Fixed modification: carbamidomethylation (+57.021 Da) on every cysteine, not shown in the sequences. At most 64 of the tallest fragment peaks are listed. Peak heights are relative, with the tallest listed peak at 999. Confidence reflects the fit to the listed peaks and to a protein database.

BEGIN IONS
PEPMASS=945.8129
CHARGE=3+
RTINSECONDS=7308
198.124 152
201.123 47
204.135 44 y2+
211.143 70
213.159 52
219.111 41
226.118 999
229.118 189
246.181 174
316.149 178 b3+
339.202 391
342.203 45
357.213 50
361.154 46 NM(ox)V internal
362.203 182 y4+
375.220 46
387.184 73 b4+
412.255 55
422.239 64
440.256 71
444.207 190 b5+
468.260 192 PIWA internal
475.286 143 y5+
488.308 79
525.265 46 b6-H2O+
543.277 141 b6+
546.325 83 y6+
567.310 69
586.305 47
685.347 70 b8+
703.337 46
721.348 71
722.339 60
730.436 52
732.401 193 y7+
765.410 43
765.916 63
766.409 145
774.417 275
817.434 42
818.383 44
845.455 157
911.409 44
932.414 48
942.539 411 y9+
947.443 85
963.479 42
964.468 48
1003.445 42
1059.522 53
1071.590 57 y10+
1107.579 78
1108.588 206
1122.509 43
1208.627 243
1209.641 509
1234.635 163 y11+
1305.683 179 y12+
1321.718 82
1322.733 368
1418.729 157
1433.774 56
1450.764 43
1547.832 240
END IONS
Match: SDLAGVAASDVANM(ox)VIAYEPIWAIGTGK
Chance of being right: 0.99
Modified residues: oxidation on M14 | Calculated monoisotopic mass: 2834.4160 Da | Precursor error: +0.3 ppm | Matched intensity: 28% | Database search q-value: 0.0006 | Residues whose order the peaks leave open: S1-L3, S9-I16, P20-I21, G25-T26, G27-K28

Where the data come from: Multi-omics study (metagenomics, metatranscriptomics, metabolomics and metaproteomics) of fecal microbiomes from people with Parkinson's disease, people with idiopathic REM sleep behaviour disorder (a prodrome of Parkinson's disease) and healthy controls. These runs are label-free metaproteomics of stool samples, aimed at functional differences of the gut microbiome between the groups. Protease used: trypsin. The data come from Q Exactive HF.